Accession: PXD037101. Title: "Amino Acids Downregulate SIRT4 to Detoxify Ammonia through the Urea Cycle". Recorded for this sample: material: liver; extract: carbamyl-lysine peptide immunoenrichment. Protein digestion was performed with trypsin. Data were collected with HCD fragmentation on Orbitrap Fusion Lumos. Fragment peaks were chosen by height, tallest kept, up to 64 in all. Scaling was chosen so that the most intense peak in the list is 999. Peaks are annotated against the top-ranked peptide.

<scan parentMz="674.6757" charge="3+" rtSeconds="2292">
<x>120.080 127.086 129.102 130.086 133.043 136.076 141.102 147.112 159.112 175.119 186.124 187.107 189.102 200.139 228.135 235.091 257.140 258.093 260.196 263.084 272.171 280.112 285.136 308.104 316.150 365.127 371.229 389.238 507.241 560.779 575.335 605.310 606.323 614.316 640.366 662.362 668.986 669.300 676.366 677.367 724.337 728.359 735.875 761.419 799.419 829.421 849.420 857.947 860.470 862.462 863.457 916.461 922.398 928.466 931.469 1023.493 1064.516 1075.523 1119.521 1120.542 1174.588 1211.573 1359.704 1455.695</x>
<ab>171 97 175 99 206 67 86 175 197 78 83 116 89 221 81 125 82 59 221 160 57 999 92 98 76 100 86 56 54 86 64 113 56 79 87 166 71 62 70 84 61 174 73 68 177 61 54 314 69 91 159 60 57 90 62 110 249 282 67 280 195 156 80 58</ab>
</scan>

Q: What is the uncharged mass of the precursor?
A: The value is 2021.005 Da, the product of (m/z − 1.00728) and 3.

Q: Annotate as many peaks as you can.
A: [(120.080, "imm F"), (129.102, "y1-H2O"), (130.086, "y1-NH3"), (133.043, "a1"), (147.112, "y1"), (159.112, "internal-SV-CO"), (187.107, "internal-SV"), (228.135, "internal-GGL"), (260.196, "y2"), (280.112, "a2"), (308.104, "b2"), (316.150, "internal-SVE"), (365.127, "b3"), (371.229, "y3-H2O"), (389.238, "y3"), (575.335, "y5"), (662.362, "y6"), (668.986, "parent-NH3+++"), (724.337, "b12++"), (735.875, "y12-NH3++"), (799.419, "y7"), (857.947, "y15++"), (928.466, "y8"), (931.469, "y16++"), (1075.523, "y9"), (1174.588, "y10"), (1359.704, "y11")]

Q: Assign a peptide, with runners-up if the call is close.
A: C[Carbamidomethyl]FGGLQK[Carbamidomethyl]VFEHSSVELK - probable, 85%